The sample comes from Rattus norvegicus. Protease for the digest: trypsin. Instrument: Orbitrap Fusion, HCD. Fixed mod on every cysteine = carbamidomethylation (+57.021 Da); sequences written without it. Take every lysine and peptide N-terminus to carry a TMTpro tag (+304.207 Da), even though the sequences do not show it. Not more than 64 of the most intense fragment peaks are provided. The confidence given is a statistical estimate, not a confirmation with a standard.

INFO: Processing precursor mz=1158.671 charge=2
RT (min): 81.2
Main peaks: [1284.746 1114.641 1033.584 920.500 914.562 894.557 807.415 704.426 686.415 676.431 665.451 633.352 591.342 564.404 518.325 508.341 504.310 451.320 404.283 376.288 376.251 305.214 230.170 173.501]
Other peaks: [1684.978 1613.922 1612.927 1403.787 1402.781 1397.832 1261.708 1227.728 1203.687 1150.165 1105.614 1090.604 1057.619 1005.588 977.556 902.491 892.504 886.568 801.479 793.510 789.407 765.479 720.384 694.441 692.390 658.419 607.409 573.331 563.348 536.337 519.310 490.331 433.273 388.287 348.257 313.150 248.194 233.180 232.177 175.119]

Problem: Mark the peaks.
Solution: y(1) +K (451.320), y(2) +G (508.341), y(3) +V (607.409), y(4) +S (694.441), y(5) +A (765.479), y(7) +PD (977.556), y(9) +AG (1105.614), y(12) +PSL (1402.781), y(14) +PL (1612.927), b(1) +A (376.251), b(2) +Q (504.310), b(3) +S (591.342), b(4) +L (704.426), b(5) +P (801.479), b(6) +L (914.562), y(2)-H2O (490.331), y(4)-H2O (676.431), b(3)-H2O (573.331), b(4)-H2O (686.415), a(1) (348.257), a(3) (563.348), a(6) (886.568), p-NH3(2+) (1150.165), cleaved tag (305.214), y(12) isotope (1403.787), y(14) isotope (1613.922)

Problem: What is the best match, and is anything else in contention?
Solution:
1. AQSLPLPSLAGPDASVGK | confident, 99%

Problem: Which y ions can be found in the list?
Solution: y1, y2, y3, y4, y5, y7, y9, y12 and y14.

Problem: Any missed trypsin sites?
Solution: It has none.

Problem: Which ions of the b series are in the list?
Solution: b1, b2, b3, b4, b5 and b6.